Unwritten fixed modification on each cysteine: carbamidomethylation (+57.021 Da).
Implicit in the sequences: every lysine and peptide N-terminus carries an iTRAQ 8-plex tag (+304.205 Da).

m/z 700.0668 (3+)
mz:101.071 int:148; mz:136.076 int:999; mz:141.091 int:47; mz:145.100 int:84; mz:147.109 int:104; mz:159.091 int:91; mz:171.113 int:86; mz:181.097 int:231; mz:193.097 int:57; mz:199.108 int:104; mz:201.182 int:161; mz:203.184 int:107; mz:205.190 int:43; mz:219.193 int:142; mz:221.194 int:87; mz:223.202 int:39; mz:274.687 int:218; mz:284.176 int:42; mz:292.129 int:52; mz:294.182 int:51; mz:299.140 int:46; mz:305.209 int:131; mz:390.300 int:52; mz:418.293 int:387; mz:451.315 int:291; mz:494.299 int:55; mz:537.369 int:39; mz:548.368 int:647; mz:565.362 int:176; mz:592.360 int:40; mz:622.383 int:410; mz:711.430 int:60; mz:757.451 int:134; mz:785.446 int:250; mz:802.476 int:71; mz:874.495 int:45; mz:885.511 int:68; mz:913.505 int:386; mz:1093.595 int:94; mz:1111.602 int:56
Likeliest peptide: LFGYQPTIYYPK (secure)
Formula: C89[13C]14H152N20[15N]2O24
Calculated mass: 2097.1760 Da
Precursor error: +1.2 ppm
Intensity explained: 80%
Bonds covered: 10 of 11
Precursor neutral mass: 2097.179 Da
Residues whose order the peaks leave open: P6-T7
Ions assigned: 101.07 immonium Q, 136.08 immonium Y, 171.11 internal PT-28, 181.10 internal PT-18, 199.11 internal PT, 274.69 y2^2+, 292.13 internal YQ, 305.21 intact tag, 390.30 a1, 418.29 b1, 451.32 y1, 537.37 a2, 548.37 y2, 565.36 b2, 622.38 b3, 711.43 y3, 757.45 a4, 785.45 b4, 874.50 y4, 885.51 a5, 913.51 b5, 1093.60 b7-18, 1111.60 b7

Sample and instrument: The biological source of the sample is Capra hircus. Conditions of this sample: strain: Anhui white goat; material: ovary; itraq mix: prepubertal and pubertal ovaries. Proteolysis was carried out with trypsin. Instrument | Q Exactive HF.